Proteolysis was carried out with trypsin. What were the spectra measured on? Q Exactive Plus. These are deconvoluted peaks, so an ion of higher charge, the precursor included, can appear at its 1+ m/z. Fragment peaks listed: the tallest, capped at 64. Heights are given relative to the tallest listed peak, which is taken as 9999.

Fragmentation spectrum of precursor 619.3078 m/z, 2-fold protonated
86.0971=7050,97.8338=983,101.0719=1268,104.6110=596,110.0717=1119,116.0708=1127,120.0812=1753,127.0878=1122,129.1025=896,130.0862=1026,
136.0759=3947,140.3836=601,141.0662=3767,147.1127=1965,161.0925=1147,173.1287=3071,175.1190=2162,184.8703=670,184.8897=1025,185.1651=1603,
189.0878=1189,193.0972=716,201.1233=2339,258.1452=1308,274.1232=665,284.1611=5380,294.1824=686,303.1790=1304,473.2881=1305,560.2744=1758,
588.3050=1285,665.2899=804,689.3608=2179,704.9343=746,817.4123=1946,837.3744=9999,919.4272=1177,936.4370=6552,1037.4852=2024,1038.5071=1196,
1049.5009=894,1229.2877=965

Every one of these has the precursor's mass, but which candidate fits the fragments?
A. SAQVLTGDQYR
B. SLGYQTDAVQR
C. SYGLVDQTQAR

B, namely SLGYQTDAVQR.

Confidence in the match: 0.90
Fragment matches:
  175.1190 y1
  303.1790 y2
  473.2881 y4
  588.3050 y5
  689.3608 y6
  817.4123 y7
  1037.4852 y9
  201.1233 b2
  258.1452 b3
  173.1287 a2
  86.0971 immonium L/I
  101.0719 immonium Q
  136.0759 immonium Y